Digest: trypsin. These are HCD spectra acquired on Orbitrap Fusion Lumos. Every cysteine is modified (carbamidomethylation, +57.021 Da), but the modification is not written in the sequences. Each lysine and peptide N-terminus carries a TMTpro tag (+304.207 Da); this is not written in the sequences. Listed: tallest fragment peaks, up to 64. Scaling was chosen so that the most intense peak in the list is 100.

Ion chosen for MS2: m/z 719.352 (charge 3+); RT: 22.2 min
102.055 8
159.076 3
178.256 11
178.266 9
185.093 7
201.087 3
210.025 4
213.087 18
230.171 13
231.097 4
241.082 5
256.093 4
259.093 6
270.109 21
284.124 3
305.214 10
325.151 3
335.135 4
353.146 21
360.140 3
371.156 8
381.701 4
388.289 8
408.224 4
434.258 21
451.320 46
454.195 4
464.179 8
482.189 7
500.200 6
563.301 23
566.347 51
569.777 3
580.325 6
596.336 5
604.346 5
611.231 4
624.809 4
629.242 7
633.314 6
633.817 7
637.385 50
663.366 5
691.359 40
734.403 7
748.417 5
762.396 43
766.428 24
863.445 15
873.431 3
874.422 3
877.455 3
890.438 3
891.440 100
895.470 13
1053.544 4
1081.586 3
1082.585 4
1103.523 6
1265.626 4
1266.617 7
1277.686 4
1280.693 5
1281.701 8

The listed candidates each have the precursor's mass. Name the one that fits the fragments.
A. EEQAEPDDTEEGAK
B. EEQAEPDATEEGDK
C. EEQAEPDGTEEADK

Answer: C
Compare the matched b and y ions: 10 for A, 11 for B and 14 for C.

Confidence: 99%
Labelled peaks:
- E immonium, 102.055
- internal GT, 159.076
- internal PD-28, 185.093
- internal AE, 201.087
- internal PD, 213.087
- internal TE, 231.097
- internal EE-18, 241.082
- internal EE, 259.093
- internal PDG, 270.109
- whole tag, 305.214
- internal TEE, 360.140
- internal PDGT, 371.156
- b(1), 434.258
- y(1), 451.320
- internal PDGTE, 500.200
- b(2), 563.301
- y(2), 566.347
- internal PDGTEE, 629.242
- y(9)^2, 633.314
- y(9)^2+i, 633.817
- y(3), 637.385
- a(3), 663.366
- b(3), 691.359
- a(4), 734.403
- y(4)-18, 748.417
- b(4), 762.396
- y(4), 766.428
- a(5), 863.445
- b(5)-18, 873.431
- y(5)-18, 877.455
- b(5), 891.440
- y(5), 895.470
- y(7), 1053.544
- b(7), 1103.523
- y(9), 1265.626